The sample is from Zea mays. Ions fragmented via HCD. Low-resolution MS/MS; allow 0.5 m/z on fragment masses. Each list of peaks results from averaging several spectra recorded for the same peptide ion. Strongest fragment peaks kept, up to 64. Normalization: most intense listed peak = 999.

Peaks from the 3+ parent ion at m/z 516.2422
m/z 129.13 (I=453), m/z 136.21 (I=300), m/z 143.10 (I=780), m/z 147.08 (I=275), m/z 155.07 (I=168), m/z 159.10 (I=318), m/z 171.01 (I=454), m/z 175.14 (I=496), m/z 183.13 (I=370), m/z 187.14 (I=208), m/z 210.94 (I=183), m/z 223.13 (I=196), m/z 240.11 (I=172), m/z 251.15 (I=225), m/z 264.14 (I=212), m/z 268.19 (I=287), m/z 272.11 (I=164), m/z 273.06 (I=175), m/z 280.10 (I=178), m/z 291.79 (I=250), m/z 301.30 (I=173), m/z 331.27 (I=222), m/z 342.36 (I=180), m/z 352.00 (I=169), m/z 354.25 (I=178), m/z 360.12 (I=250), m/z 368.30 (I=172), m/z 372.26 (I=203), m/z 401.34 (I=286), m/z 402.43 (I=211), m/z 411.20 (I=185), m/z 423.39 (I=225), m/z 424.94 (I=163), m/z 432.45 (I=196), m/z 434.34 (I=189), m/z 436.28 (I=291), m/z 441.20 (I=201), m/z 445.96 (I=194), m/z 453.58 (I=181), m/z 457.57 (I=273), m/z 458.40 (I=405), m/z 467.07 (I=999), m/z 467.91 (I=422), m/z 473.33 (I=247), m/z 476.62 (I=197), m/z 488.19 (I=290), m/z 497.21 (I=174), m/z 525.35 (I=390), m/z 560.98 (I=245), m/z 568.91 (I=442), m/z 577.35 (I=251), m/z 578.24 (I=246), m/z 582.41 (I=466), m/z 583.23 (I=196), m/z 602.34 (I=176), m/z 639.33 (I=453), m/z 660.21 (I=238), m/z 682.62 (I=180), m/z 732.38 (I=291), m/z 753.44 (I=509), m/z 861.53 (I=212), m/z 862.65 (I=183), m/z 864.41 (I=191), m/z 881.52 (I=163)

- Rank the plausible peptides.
  LS[Phospho]ISGQQNGGGHGVR [90%]; alternatively LSIS[Phospho]GQQNGGGHGVR [5%]

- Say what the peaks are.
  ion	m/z
y1	175.14
b2-H3PO4	183.13
y6 2+	291.79
y3	331.27
b9-H3PO4 2+	434.34
y9 2+	441.20
y5	525.35
y12 2+	577.35
y6	582.41
y6 M+1	583.23
y7	639.33
y8	753.44
y9	881.52

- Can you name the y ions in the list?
  y1, y3, y5, y6, y7, y8, y9 and y12.

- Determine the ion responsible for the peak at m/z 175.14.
  m/z: 175.14 | Ion: y1 | Description: the last residue (R), charge 1+